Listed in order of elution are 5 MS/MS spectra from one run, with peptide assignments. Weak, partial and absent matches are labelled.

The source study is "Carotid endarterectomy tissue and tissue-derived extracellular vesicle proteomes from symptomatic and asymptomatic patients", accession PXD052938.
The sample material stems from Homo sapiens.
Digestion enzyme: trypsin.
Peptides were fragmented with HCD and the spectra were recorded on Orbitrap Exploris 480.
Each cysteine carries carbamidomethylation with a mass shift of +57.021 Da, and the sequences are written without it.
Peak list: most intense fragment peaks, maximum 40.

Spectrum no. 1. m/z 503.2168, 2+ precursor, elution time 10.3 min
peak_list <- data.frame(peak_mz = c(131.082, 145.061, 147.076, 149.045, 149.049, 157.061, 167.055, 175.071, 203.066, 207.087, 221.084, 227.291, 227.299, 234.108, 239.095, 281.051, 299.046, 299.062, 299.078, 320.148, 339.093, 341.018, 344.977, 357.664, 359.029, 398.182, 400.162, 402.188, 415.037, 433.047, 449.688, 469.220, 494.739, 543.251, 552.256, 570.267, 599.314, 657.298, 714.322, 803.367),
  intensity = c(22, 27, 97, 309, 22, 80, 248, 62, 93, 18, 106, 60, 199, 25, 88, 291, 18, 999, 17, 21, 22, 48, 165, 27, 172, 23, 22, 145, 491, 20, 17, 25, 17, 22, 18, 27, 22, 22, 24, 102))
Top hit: SDPYHATSGA
How sure: 65%
Other candidates: another sequence or form (confidence 35%)
Annotated peaks:
| m/z | ion |
|---|---|
| 402.188 | y8++ |
| 803.367 | y8 |
| 147.076 | y2 |
| 203.066 | b2 |
| 175.071 | a2 |
| 234.108 | y3 |
| 543.251 | y6 |
| 449.688 | b9-H2O++ |

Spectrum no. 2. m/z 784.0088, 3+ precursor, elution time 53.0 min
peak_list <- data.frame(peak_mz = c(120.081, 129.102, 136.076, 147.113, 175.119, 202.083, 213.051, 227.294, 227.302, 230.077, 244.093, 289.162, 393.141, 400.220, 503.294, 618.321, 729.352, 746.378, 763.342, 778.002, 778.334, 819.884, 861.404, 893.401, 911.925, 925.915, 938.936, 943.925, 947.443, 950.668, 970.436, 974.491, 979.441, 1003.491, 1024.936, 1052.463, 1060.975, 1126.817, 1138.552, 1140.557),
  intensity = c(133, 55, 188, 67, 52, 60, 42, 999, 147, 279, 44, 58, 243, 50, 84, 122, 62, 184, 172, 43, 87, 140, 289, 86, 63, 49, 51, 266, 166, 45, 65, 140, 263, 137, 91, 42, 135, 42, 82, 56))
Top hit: NDYATM[Oxidation]LPDSTEIDQDTINR, carrying a sodium ion in place of a proton (+21.982 Da) at an undetermined site
How sure: 90%
Annotated peaks:
| m/z | ion |
|---|---|
| 861.404 | y7 |
| 230.077 | b2 |
| 943.925 | y16++ |
| 979.441 | y17++ |
| 393.141 | b3 |
| 136.076 | Imm-Y |
| 746.378 | y6 |
| 763.342 | y13++ |
| 947.443 | y17-CH4SO++ |
| 819.884 | y14++ |
| 974.491 | y8 |
| 1060.975 | y18++ |
| 618.321 | y5 |
| 778.334 | parent-NH3+++ |
| 893.401 | y15++ |
| 503.294 | y4 |
| 970.436 | y17-H2O++ |
| 911.925 | y16-CH4SO++ |
| 729.352 | y6-NH3 |
| 202.083 | a2 |
| 289.162 | y2 |
| 175.119 | y1 |
| 244.093 | internal-DQ |
| 778.002 | parent-H2O+++ |
| 1052.463 | y18-NH3++ |
| 213.051 | b2-NH3 |

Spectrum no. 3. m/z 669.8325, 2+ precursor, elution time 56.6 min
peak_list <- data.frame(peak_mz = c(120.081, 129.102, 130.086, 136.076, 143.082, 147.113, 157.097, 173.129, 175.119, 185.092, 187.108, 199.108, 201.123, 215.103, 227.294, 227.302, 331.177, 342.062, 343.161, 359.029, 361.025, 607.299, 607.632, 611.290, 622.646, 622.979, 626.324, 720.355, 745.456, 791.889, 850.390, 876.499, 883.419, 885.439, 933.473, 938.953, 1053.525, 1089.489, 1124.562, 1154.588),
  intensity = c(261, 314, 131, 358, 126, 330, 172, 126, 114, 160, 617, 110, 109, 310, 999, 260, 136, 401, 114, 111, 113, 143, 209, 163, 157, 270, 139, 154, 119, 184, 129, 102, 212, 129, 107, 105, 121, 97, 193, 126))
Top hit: DVAGLYEEIW[Oxidation]K
How sure: 75%
Other candidates: another sequence or form (confidence 25%)
Annotated peaks:
| m/z | ion |
|---|---|
| 187.108 | a2 |
| 136.076 | Imm-Y |
| 147.113 | y1 |
| 129.102 | y1-H2O |
| 215.103 | b2 |
| 883.419 | y6 |
| 1124.562 | y9 |
| 720.355 | y5 |
| 331.177 | y2-H2O |
| 130.086 | y1-NH3 |
| 1053.525 | y8 |
| 343.161 | b4 |

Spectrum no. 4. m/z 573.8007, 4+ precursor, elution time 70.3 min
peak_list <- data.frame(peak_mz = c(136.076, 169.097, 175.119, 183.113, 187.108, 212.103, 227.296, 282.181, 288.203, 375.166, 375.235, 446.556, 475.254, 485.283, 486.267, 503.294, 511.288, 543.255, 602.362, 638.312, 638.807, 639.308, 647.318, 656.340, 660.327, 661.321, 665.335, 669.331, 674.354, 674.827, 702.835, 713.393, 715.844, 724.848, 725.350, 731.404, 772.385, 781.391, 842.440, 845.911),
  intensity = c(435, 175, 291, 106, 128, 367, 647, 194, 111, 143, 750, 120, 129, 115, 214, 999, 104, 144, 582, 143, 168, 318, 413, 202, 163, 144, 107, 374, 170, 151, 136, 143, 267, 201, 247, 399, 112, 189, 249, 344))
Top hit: VSLPNYPAIPSDATLEVQSLR with a sodium ion in place of a proton (+21.982 Da); the site is not settled
How sure: 90%
Annotated peaks:
| m/z | ion |
|---|---|
| 503.294 | y4 |
| 375.235 | y3 |
| 602.362 | y5 |
| 136.076 | Imm-Y |
| 731.404 | y6 |
| 669.331 | y12++ |
| 212.103 | internal-PN |
| 175.119 | y1 |
| 842.440 | b8 |
| 486.267 | y4-NH3 |
| 656.340 | b6-H2O |
| 282.181 | b3-H2O |
| 169.097 | b2-H2O |
| 674.354 | b6 |
| 660.327 | y12-H2O++ |
| 543.255 | internal-PNYPA |
| 375.166 | internal-PNY |
| 713.393 | y6-H2O |
| 187.108 | b2 |
| 485.283 | y4-H2O |
| 288.203 | y2 |
| 511.288 | b5 |

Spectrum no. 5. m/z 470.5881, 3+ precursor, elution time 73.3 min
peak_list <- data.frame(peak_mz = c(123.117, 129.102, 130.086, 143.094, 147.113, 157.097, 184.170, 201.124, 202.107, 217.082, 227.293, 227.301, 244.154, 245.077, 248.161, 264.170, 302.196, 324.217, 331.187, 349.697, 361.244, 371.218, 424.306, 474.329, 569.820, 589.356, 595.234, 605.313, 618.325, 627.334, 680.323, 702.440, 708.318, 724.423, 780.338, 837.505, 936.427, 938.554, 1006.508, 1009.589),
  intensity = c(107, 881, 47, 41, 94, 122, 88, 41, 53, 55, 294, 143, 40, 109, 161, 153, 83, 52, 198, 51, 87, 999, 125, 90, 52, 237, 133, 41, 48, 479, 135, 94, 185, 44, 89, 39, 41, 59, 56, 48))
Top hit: unknown